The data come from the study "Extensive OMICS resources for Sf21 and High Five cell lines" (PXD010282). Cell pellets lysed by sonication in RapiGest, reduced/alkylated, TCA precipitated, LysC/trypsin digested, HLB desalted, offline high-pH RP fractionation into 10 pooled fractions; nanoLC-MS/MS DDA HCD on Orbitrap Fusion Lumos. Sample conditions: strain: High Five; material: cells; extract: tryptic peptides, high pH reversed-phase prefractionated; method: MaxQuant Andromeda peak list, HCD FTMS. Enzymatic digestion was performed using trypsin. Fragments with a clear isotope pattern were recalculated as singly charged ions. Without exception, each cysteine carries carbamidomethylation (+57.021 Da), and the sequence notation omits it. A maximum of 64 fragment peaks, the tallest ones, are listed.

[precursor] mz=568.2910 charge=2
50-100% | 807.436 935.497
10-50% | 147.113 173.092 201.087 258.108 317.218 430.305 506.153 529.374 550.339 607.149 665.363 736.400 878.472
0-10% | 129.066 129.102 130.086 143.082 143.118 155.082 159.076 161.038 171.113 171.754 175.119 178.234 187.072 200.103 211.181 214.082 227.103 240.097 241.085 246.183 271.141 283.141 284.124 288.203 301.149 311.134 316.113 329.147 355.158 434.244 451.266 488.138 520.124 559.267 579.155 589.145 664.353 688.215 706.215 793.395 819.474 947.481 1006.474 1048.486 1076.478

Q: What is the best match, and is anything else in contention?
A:
* AEGAAADVYLR (prob. 99%)

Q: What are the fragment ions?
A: 129.066 (internal GA); 143.082 (internal AA); 159.076 (internal EG-CO); 173.092 (a2); 175.119 (y1); 187.072 (internal EG); 200.103 (internal GAA); 201.087 (b2); 240.097 (b3-H2O); 258.108 (b3); 271.141 (internal GAAA); 288.203 (y2); 301.149 (a4); 311.134 (b4-H2O); 329.147 (b4); 434.244 (y3-NH3); 451.266 (y3); 550.339 (y4); 665.363 (y5); 736.400 (y6); 807.436 (y7); 878.472 (y8); 935.497 (y9)

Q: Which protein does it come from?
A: Beta-hexosaminidase (FDL, D3GGI7, Trichoplusia ni), residues 613 to 623.

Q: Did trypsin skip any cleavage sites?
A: None.

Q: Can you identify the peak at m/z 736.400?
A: The identity of the m/z 736.400 peak is y6: the last 6 residues (ADVYLR), charge 1+.

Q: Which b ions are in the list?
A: b2, b3 and b4.